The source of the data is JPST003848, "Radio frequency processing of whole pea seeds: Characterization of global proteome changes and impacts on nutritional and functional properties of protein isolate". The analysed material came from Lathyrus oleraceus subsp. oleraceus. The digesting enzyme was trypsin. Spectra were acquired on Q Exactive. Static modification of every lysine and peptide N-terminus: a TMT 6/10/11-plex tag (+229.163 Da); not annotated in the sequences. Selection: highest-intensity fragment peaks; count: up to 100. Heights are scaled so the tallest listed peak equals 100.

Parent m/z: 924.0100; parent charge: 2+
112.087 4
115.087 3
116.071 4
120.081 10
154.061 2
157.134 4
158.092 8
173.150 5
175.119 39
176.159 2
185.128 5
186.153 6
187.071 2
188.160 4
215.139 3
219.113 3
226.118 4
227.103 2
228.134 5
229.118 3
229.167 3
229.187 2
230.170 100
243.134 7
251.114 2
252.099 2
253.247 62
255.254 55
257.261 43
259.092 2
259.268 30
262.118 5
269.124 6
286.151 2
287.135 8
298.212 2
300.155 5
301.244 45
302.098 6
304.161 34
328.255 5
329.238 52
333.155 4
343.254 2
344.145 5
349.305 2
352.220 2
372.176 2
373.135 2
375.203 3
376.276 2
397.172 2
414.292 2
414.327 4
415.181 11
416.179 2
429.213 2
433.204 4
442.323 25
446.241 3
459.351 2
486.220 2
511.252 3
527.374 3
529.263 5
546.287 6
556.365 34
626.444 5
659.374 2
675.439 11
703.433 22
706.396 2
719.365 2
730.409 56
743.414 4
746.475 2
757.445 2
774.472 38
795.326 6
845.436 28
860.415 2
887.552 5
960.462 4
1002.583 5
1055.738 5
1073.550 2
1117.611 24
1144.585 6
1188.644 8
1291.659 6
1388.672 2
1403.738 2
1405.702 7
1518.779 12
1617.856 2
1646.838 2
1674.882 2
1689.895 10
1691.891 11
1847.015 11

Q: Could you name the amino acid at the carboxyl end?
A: Arginine, R.

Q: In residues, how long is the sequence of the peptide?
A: The peptide has 14 residues.

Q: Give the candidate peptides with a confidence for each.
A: VLNFAIDDAILEER, probability 0.99

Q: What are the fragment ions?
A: 112.09 = imm(R-17); 120.08 = imm(F); 157.13 = internal AI-28; 158.09 = y1-17; 175.12 = y1; 185.13 = internal AI; 187.07 = internal DA; 215.14 = internal LE-28; 219.11 = internal FA; 228.13 = internal LN; 229.12 = internal ID; 230.17 = tag ion; 243.13 = internal LE; 259.09 = internal EE; 262.12 = internal NF; 286.15 = y2-18; 287.14 = y2-17; 298.21 = internal AIL; 300.16 = internal AID; 301.24 = a1; 302.10 = internal DDA; 304.16 = y2; 329.24 = b1; 333.16 = internal NFA; 344.15 = internal IDD; 372.18 = internal LEE; 375.20 = internal LNF; 414.33 = a2; 415.18 = internal AIDD; 416.18 = y3-17; 433.20 = y3; 442.32 = b2; 446.24 = internal LNFA; 529.26 = y4-17; 546.29 = y4; 556.37 = b3; 659.37 = y5; 675.44 = a4; 703.43 = b4; 730.41 = y6; 746.48 = a5; 757.45 = b5-17; 774.47 = b5; 845.44 = y7; 887.55 = b6; 960.46 = y8; 1002.58 = b7; 1073.55 = y9; 1117.61 = b8; 1144.59 = y10; 1188.64 = b9; 1291.66 = y11; 1388.67 = y12-17; 1405.70 = y12; 1518.78 = y13; 1847.02 = p